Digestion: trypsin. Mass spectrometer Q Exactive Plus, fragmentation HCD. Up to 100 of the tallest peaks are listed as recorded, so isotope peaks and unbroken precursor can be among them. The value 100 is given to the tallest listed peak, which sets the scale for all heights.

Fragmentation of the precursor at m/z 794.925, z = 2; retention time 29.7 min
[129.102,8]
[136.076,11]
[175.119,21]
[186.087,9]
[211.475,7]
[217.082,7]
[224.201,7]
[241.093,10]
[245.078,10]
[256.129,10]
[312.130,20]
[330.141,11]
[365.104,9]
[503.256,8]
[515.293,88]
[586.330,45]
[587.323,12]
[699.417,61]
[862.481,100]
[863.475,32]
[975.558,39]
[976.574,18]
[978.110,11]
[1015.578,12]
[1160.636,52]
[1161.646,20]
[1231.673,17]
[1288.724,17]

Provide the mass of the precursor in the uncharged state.
Applying (m/z − 1.00728) × 2 yields 1587.835 Da.

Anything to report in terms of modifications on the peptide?
None.

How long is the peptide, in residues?
Length: 17 residues.

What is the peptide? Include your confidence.
VGGSGAGQLYLAPATAR
Est. probability: 99%

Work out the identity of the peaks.
a_2 at 129.102, Y immonium at 136.076, y_1 at 175.119, int. GQ at 186.087, y_5 at 515.293, y_6 at 586.330, y_7 at 699.417, y_8 at 862.481, y_9 at 975.558, y_11 at 1160.636, y_11 iso1 at 1161.646, y_12 at 1231.673, y_13 at 1288.724